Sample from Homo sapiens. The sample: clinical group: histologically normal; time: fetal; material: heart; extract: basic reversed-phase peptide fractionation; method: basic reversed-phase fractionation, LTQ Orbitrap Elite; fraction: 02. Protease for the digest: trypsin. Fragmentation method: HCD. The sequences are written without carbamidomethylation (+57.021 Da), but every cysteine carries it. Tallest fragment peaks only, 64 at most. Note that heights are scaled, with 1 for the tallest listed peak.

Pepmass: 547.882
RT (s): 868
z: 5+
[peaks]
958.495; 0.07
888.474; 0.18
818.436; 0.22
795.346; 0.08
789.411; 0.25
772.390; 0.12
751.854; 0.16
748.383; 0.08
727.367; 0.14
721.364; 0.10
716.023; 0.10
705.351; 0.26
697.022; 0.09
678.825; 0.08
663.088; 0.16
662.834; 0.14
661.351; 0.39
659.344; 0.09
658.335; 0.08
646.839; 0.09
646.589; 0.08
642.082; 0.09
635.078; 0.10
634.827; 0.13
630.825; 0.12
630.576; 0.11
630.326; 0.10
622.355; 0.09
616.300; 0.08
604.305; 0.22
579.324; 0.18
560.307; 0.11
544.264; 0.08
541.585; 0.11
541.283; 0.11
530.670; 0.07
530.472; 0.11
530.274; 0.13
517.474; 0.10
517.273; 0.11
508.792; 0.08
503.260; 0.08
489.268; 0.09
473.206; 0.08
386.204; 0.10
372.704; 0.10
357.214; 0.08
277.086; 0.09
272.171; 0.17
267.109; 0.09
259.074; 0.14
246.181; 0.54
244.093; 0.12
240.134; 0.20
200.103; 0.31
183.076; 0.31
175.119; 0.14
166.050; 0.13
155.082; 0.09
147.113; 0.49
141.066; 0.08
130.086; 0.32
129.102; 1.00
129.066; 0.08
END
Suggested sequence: AQEKVHEM(+15.99)EKEHLNKVQTANEVK
Confidence in the match: firm, 99%
Formula: C115H191N35O40S | Calculated mass: 2734.3708 Da | Explained intensity: 46% | Bonds covered: 11 of 22 | Neutral mass: 2734.374 Da
Matched peaks:
ion	m/z
y(1)-H2O	129.102
y(1)-NH3	130.086
y(1)	147.113
b(2)-NH3	183.076
b(2)	200.103
y(2)	246.181
y(3)-H2O	357.214
y(7)-H2O 2+	386.204
y(4)	489.268
y(9) 2+	508.792
y(5)	560.307
y(11) 2+	622.355
y(6)	661.351
y(18) 3+	727.367
y(7)-NH3	772.390
y(7)	789.411
y(8)	888.474